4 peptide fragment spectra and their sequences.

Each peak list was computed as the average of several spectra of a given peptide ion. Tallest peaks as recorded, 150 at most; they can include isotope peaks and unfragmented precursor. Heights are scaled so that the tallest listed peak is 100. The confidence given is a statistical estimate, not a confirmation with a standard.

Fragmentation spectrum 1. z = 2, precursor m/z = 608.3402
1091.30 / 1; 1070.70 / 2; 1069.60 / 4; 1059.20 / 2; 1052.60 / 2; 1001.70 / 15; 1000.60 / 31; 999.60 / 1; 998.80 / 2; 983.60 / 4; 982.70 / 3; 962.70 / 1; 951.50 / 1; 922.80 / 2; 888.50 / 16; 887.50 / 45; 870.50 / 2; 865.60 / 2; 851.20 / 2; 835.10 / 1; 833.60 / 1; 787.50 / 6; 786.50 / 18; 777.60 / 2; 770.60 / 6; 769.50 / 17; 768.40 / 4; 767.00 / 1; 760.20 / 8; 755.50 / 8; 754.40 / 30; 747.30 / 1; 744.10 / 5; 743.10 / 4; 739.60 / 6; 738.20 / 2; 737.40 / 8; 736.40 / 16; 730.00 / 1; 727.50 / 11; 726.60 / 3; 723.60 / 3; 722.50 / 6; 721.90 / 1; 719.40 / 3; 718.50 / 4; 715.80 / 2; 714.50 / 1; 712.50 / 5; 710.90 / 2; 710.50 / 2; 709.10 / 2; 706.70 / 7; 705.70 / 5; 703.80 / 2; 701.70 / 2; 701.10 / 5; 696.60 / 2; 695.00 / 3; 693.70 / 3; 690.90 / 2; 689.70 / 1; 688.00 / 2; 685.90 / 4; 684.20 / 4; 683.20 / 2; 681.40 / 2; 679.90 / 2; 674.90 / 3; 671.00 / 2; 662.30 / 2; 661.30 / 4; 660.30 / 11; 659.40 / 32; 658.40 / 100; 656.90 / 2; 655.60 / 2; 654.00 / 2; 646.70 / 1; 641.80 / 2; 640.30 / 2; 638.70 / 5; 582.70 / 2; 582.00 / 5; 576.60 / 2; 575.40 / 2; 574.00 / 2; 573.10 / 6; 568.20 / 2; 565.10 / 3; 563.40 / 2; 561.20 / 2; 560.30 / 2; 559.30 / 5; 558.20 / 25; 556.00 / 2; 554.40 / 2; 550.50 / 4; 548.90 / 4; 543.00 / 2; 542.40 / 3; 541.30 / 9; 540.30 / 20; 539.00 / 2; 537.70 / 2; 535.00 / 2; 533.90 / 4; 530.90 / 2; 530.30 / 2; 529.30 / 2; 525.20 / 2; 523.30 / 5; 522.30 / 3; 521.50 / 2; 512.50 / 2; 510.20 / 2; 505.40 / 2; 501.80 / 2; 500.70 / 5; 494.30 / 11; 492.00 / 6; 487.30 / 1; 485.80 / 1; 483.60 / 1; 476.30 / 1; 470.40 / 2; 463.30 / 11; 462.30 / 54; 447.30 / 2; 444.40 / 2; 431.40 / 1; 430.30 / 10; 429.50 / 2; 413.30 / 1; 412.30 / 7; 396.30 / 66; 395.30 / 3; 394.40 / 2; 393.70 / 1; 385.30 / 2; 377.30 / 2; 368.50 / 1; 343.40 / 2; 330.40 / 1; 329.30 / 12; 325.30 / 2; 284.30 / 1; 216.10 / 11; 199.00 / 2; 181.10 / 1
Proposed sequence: SQLTQPVPFAK, 99%
Formula: C56H90N14O16
Intensity explained: 55%
Ion assignments: y4 (462.30), y6 (658.40), y7 (786.50), y8 (887.50), y9 (1000.60), b2 (216.10), b3 (329.30), b4 (430.30), b5 (558.20), b7 (754.40), b10 (1069.60), y7-NH3 (769.50), y9-NH3 (983.60), b4-H2O (412.30), b5-H2O (540.30), b7-H2O (736.40), a5 (530.30), b4 iso1 (431.40), y4 iso1 (463.30), b5 iso1 (559.30), y6 iso1 (659.40), b7 iso1 (755.50), y7-NH3 iso1 (770.60), y7 iso1 (787.50), y8 iso1 (888.50), y9 iso1 (1001.70), b10 iso1 (1070.70)

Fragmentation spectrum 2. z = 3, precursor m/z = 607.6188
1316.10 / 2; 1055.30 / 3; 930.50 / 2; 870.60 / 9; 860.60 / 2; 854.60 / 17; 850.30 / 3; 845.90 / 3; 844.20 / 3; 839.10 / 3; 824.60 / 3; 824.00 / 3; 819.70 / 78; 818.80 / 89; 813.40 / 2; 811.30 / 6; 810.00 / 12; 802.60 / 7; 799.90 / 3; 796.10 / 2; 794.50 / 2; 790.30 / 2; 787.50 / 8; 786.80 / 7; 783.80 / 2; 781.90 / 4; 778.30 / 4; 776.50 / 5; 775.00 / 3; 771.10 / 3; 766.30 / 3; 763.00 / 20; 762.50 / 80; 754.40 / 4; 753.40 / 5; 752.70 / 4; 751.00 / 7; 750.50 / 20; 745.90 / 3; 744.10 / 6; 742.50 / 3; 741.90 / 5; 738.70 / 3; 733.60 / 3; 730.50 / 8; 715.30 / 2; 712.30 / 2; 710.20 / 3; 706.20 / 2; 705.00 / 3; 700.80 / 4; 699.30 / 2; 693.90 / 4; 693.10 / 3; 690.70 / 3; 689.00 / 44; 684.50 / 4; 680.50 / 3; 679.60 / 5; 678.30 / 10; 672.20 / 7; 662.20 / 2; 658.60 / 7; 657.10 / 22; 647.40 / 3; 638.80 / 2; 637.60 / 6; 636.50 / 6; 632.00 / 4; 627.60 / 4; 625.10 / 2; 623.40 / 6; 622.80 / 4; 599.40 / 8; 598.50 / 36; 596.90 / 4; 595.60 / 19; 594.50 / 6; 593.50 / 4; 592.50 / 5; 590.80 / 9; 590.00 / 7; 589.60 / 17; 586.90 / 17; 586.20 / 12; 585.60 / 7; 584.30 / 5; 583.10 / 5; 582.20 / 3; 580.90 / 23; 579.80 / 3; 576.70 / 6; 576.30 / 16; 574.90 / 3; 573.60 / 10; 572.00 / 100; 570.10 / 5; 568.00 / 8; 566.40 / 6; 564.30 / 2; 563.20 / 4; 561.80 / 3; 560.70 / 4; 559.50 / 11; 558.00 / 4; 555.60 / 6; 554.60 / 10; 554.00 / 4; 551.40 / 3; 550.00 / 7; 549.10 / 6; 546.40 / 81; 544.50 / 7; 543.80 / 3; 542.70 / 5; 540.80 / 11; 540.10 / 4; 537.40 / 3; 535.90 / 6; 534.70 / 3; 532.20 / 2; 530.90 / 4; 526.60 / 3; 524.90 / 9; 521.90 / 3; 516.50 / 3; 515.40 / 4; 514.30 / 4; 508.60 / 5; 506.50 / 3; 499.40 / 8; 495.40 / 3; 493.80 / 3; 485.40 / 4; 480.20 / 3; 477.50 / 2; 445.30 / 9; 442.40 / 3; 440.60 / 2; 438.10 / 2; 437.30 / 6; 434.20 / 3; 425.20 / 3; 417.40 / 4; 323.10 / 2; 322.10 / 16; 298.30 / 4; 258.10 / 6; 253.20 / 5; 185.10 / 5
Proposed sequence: LALFNQHM(ox)GDQLDM(ox)R, 99%
Formula: C76H121N23O25S2
Intensity explained: 40%
Ion assignments: y2 (322.10), y5 (678.30), y7 (850.30), y8++ (499.40), y9++ (568.00), y11++ (689.00), y12++ (762.50), y13++ (818.80), y13+++ (546.40), y14++ (854.60), b2 (185.10), b3 (298.30), b4 (445.30), b10++ (572.00), b13++ (750.50), y13-H2O++ (810.00), b5 or y9-NH3++ (559.50)

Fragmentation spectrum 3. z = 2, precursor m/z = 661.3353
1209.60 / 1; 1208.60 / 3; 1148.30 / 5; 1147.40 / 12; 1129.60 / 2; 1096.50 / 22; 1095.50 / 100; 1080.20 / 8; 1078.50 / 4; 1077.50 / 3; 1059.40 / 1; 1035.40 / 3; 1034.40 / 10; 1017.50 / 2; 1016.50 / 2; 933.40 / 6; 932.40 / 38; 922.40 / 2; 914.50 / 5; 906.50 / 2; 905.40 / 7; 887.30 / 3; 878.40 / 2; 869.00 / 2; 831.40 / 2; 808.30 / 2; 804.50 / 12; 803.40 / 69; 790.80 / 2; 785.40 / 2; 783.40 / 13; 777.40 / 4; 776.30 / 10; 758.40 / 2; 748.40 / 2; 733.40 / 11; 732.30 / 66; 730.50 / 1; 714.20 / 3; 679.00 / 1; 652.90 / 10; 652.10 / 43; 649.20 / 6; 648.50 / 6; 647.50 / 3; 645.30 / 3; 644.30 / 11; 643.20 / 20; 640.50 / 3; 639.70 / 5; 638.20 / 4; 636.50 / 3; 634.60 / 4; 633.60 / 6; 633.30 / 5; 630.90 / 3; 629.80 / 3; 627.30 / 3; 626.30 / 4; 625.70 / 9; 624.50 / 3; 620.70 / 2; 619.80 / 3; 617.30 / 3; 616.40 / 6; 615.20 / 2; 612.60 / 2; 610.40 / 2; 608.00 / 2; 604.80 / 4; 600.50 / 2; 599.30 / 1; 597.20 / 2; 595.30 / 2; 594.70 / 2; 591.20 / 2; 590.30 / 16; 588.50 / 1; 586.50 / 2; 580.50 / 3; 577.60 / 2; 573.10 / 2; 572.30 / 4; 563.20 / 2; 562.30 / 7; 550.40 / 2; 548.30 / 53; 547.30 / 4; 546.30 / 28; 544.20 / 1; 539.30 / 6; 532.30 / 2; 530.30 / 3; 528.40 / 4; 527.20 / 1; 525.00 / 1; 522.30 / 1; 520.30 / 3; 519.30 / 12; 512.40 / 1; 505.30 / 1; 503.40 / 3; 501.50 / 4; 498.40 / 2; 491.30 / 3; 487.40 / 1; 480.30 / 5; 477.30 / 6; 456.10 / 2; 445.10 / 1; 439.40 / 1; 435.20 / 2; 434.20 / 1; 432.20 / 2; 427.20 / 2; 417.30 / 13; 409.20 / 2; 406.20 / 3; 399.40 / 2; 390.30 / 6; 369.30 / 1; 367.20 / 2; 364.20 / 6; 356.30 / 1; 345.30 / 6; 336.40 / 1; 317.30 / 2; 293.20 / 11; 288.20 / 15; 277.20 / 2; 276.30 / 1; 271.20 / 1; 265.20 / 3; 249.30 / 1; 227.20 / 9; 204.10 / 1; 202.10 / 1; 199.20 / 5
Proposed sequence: ILYEAADEELR, 99%
Formula: C58H92N14O21
Intensity explained: 67%
Ion assignments: y2 (288.20), y3 (417.30), y4 (546.30), y6 (732.30), y7 (803.40), y8 (932.40), y9 (1095.50), y9++ (548.30), y10 (1208.60), y10++ (604.80), b2 (227.20), b3 (390.30), b4 (519.30), b5 (590.30), b7 (776.30), b8 (905.40), b9 (1034.40), b10 (1147.40), y7-H2O (785.40), y8-H2O (914.50), y9-H2O (1077.50), y9-NH3 (1078.50), b5-H2O (572.30), b7-H2O (758.40), b10-H2O (1129.60), a2 (199.20), a4 (491.30), a5 (562.30), a7 (748.40), precursor-H2O++ (652.10), b4 iso1 (520.30), y4 iso1 (547.30), b5 iso1 (591.20), y6 iso1 (733.40), b7 iso1 (777.40), y7 iso1 (804.50), b8 iso1 (906.50), y8 iso1 (933.40), b9 iso1 (1035.40), y9 iso1 (1096.50), b10 iso1 (1148.30), y10 iso1 (1209.60)

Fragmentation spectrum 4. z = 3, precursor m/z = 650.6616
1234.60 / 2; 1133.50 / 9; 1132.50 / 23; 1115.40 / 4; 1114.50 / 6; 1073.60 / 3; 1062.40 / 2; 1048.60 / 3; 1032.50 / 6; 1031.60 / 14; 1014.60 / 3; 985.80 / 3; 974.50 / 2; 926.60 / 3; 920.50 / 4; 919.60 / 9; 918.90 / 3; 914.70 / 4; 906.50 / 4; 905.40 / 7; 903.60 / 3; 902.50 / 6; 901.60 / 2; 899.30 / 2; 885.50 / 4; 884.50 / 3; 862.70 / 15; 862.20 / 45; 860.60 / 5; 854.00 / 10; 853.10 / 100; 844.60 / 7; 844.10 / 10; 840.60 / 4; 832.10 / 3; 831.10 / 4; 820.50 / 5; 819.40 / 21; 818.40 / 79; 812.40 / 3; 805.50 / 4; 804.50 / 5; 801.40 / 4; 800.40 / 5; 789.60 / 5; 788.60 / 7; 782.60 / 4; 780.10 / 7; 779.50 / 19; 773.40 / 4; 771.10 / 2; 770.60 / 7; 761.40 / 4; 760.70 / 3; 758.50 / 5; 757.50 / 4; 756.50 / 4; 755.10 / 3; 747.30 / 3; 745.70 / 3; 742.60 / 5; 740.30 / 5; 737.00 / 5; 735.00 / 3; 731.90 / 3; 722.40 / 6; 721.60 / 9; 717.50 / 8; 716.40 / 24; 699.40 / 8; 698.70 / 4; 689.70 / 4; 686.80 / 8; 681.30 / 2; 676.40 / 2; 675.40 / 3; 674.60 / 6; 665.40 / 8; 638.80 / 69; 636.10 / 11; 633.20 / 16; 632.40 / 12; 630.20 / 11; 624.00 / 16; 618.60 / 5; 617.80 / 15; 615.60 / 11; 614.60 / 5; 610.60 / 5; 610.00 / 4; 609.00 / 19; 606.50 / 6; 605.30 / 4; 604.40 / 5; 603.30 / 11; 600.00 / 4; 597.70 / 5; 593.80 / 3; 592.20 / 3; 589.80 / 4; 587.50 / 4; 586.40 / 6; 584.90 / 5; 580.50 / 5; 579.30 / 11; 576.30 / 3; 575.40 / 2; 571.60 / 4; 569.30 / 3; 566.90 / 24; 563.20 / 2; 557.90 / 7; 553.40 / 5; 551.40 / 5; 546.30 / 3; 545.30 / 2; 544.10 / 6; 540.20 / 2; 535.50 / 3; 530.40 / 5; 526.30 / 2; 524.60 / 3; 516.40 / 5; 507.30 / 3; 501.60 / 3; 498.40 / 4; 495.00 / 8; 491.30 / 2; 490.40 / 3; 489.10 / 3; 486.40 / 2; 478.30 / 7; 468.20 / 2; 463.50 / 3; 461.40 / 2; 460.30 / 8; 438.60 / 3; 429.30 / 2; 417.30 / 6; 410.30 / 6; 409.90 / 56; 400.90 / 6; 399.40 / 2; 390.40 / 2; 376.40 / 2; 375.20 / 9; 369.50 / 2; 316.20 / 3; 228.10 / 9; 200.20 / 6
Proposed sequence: NLFDLLGEETPAATTTEK, 99%
Formula: C85H136N20O32
Intensity explained: 49%
Ion assignments: y4 (478.30), y5 (579.30), y8 (818.40), y8++ (409.90), y9 (919.60), y10 (1048.60), y12 (1234.60), y12++ (617.80), y16++ (862.20), b2 (228.10), b3 (375.20), b5 (603.30), b6 (716.40), b7 (773.40), b9 (1031.60), b10 (1132.50), b10++ (566.90), b11++ (615.60), y6-H2O (632.40), y12-H2O++ (609.00), y15-H2O++ (779.50), y16-H2O++ (853.10), b6-NH3 (699.40), y9++ or y4-H2O (460.30), b3 iso1 (376.40), b5 iso1 (604.40), b6 iso1 (717.50), y8 iso1 (819.40), y9 iso1 (920.50), b9 iso1 (1032.50), b10 iso1 (1133.50)

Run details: Taxonomy: Schizosaccharomyces pombe. Fragmentation was carried out by CID. MS2 resolution: low (0.5 m/z tolerance).